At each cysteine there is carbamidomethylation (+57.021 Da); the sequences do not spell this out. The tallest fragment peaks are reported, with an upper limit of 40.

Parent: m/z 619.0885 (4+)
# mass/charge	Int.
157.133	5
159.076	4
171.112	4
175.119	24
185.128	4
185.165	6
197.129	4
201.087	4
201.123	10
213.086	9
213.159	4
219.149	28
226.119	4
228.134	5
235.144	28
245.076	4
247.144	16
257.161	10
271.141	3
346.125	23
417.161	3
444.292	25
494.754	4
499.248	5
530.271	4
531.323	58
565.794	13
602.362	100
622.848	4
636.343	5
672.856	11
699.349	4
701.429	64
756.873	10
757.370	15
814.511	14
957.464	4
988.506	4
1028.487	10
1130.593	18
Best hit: FVEAGKLDGAAAITEDALVASGLVR
How sure: probable, 90%
Modified residues: none | Formula: C109H181N29O36 | Theoretical neutral mass: 2472.3224 Da | Precursor mass error: +1.0 ppm | Protein: Large ribosomal subunit protein uL15 (rplO, Q5LW38) | Organism: Ruegeria pomeroyi | Neutral mass: 2472.325 Da
Matched peaks:
- y1+, 175.119
- y4+, 444.292
- y5+, 531.323
- y6+, 602.362
- y7+, 701.429
- y8+, 814.511
- b2+, 247.144
- b10+, 988.506
- b10++, 494.754
- b11++, 530.271
- b12+, 1130.593
- b12++, 565.794
- b14++, 672.856
- y2-NH3+, 257.161
- a2+, 219.149
- AI-CO internal, 157.133
- AS internal, 159.076
- VA internal, 171.112
- AI internal, 185.128
- LV-CO internal, 185.165
- EA internal, 201.087
- LV internal, 213.159
- ED internal, 245.076
- GAAA internal, 271.141
- TED internal, 346.125
- TEDA internal, 417.161

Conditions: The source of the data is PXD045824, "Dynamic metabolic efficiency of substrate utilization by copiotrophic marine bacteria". Organisms in this study: Alteromonas macleodii and Ruegeria pomeroyi DSS-3. Experimental condition: strain: DSS-3; material: cells; medium: acetate. Proteolysis was carried out with trypsin. The spectra were recorded on Orbitrap Fusion.